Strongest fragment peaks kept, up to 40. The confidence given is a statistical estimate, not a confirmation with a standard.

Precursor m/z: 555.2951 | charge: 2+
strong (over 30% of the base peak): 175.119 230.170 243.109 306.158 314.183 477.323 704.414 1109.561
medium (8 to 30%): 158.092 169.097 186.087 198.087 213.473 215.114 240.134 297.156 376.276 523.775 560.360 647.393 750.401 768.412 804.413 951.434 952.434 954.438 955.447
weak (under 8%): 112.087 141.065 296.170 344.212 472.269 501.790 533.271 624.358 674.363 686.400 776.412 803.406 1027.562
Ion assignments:
376.276	y1 +K(+229.16)
477.323	y2 +T
624.358	y3 +M(+15.99)
768.412	y5 +GS
186.087	b3 +GGA
243.109	b4 +G
560.360	y3-CH4SO
647.393	y4-CH4SO
704.414	y5-CH4SO
750.401	y5-H2O
158.092	a3
215.114	a4
230.170	cleaved tag
Suggested sequence: GGAGVGSM(+15.99)TK(+229.16) 99%
Formula: C42[13C]4H81N12[15N]O16S; Monoisotopic mass: 1108.5749 Da; Backbone bonds with an ion: 6 of 9; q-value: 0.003; Protein: Small ribosomal subunit protein eS19 (RPS19, P39019); Taxon: Homo sapiens; Observed mass: 1108.576 Da

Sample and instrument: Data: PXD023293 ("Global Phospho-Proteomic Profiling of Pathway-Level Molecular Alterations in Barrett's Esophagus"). Derived from Homo sapiens. Conditions of this sample: material: esophageal biopsy; multiplexed: Barrett's esophagus, paired adjacent normal and non-Barrett's control biopsies. enzyme=trypsin. Instrument of acquisition: Q Exactive HF-X. Processing: isotope clusters collapsed and converted to charge 1; other peaks left as measured.